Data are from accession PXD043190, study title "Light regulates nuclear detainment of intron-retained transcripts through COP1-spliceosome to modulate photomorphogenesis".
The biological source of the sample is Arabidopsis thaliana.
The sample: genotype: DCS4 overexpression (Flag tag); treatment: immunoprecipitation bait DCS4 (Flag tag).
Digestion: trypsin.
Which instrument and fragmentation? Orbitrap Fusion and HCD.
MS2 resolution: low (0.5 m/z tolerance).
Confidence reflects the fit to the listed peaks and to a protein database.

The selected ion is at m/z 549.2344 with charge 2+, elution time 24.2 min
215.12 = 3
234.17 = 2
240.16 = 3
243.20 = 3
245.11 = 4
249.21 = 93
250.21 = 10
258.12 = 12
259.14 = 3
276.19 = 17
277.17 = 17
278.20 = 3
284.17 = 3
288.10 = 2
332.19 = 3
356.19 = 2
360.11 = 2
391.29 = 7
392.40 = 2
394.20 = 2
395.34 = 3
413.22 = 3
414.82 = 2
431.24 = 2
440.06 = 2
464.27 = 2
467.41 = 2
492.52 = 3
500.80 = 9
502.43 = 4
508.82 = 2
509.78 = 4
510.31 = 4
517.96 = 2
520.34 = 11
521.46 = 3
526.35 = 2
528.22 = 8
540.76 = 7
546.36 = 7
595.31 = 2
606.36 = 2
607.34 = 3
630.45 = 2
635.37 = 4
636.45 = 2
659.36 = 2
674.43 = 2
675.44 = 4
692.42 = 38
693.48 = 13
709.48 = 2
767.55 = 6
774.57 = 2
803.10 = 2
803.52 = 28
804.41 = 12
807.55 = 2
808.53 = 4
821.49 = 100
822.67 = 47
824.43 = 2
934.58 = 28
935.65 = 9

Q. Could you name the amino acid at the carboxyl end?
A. K (lysine).

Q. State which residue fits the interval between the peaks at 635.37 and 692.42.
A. Observed 57.05, residue mass 57.02, matched to glycine (G).

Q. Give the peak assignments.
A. 276.19 is y2, 391.29 is y3, 520.34 is y4, 635.37 is y5, 692.42 is y6, 821.49 is y7, 934.58 is y8, 258.12 is y2-18, 502.43 is y4-18, 674.43 is y6-18, 675.44 is y6-17, 803.52 is y7-18, 249.21 is a2, 392.40 is y3+i, 521.46 is y4+i, 636.45 is y5+i, 693.48 is y6+i, 822.67 is y7+i, 935.65 is y8+i

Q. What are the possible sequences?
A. YLEGDEDEK - 0.99

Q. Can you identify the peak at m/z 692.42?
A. m/z: 692.42 | Ion: y6 | Description: the last 6 residues (GDEDEK), charge 1+

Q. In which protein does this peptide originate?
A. (thale cress) hypothetical protein (At1g04290, A0A178W7W7), residues 9 to 17 (other genes whose proteins hold it: 1).